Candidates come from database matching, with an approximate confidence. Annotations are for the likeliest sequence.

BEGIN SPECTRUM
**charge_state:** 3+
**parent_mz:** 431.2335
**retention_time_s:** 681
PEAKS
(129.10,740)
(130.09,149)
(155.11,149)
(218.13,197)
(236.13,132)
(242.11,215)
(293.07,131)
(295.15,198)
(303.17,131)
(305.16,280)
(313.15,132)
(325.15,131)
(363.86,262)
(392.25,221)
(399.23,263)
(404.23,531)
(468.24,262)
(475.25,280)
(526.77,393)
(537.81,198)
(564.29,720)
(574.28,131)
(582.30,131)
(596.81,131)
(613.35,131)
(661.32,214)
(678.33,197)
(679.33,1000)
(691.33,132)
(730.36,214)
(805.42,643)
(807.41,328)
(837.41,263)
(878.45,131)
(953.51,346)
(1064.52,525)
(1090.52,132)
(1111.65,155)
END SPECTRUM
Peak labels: 564.29: y6, 679.33: y7, 807.41: y8, 878.45: y9, 475.25: y10²⁺, 1064.52: y11, 582.30: y12²⁺, 129.10: y1-H2O, 130.09: y1-NH3, 661.32: y7-H2O, 468.24: b5-NH3
Proposed peptides:
1) KVDAAKDSATSAK (confidence 99%)
Molecular formula: C53H94N16O21
Mass error: +0.6 ppm
Bonds covered: 7 of 12
Neutral mass: 1290.679 Da

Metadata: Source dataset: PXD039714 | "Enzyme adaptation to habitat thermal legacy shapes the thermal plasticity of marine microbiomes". Experimental condition: organism: marine sediment microbial community; material: marine sediment proteome. The proteins underwent trypsin digestion. MS used: TripleTOF 5600.